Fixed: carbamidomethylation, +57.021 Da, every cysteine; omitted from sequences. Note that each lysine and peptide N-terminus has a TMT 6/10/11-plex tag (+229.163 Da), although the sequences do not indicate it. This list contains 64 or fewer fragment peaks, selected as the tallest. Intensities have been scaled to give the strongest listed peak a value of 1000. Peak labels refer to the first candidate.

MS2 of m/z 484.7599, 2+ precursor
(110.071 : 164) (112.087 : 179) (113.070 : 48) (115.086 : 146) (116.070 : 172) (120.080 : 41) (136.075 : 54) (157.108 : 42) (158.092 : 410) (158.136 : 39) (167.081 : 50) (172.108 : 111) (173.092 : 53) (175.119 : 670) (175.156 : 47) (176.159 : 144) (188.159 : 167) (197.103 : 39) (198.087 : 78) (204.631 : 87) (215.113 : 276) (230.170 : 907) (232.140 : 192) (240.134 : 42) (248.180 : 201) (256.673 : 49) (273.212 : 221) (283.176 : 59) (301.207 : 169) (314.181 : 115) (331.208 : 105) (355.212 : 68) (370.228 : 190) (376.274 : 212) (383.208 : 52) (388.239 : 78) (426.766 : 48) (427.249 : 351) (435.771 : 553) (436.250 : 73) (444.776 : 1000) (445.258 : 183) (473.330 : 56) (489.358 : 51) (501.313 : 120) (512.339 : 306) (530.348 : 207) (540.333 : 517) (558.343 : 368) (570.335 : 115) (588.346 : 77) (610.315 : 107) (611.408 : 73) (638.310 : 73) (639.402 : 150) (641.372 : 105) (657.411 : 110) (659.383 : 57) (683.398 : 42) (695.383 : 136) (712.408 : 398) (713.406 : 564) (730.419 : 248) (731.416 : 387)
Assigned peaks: y1 175.119, y2 232.140, y3 331.208, y5 501.313, b1 301.207, b4 638.310, y1-H2O 157.108, y1-NH3 158.092, y2-NH3 215.113, y3-NH3 314.181, y6-H3PO4 570.335, b2-H3PO4 370.228, b3-H3PO4 427.249, b4-H3PO4 540.333, b5-H3PO4 639.402, a1 273.212, a4 610.315, p-H3PO4(2+) 435.771, imm(R-NH3) 112.087, cleaved tag 230.170
Hits:
#1 AS[+79.9663]GLVGR | 99%
Chemical formula: C35[13C]4H71N11[15N]O14P
Calculated mass: 967.5055 Da
Error: -0.2 ppm
Explained intensity: 45%
Bond coverage: 5 of 6
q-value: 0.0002
Protein's organism: Homo sapiens
Stretches of unproven order: G3-L4

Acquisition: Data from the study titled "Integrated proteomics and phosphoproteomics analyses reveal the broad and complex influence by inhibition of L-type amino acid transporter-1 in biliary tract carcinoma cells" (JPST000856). The biological source of the sample is Homo sapiens. Conditions of this sample: strain: KKU-100; material: biliary tract cancer cells; extract: IMAC phosphopeptide enrichment. Proteolytic enzyme: trypsin. The peptides were measured on Q Exactive.